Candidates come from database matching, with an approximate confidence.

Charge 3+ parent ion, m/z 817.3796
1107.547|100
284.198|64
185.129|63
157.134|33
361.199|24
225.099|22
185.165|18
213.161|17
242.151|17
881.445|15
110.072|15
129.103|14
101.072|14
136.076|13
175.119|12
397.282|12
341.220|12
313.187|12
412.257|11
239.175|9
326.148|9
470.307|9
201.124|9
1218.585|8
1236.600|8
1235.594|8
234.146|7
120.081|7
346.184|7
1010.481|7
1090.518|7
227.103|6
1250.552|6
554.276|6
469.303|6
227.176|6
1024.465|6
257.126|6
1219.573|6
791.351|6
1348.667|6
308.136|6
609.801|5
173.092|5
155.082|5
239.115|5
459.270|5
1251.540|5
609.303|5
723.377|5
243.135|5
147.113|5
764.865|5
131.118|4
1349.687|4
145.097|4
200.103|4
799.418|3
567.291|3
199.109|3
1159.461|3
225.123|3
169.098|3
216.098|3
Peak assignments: 175.119: y1 +R, 361.199: y2 +W, 1159.461: y9, 225.099: b2 +SH, 326.148: b3 +T, 567.291: b6 +VAA, 1107.547: b12, 554.276: b12++, 308.136: b3-H2O, 1090.518: b12-NH3, 242.151: internal-VAA, 257.126: internal-AQG, 313.187: internal-AALG, 101.072: Q immonium, 110.072: H immonium
Plausible peptides:
1. SHTVAAQGGINAALGNMHEDDWR: 90%
Molecular formula: C102H156N34O35S | Calculated mass: 2449.1193 Da | Precursor mass error: -1.0 ppm | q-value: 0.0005 | From protein: Succinate dehydrogenase [ubiquinone] flavoprotein subunit, mitochondrial (tca-12, A7UWT5) | Order not fixed by the main ion series: S1-H2, V4-A6, Q7-A12, A13-L14, G15-D21

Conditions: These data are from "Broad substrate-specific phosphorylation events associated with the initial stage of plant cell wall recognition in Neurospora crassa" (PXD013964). The biological source of the sample is Neurospora crassa. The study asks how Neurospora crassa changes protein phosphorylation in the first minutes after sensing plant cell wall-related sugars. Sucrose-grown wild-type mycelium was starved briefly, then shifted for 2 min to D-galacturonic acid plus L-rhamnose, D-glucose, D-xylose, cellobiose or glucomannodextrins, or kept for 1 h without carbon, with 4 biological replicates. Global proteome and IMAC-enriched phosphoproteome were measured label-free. Sample conditions: strain: FGSC 2489; genotype: wild type; medium: Vogel's salts, pre-grown on 2% sucrose; treatment: D-xylose; dose: 2 mM; time: 2 minute. Digest: trypsin. Acquisition was done on Q Exactive.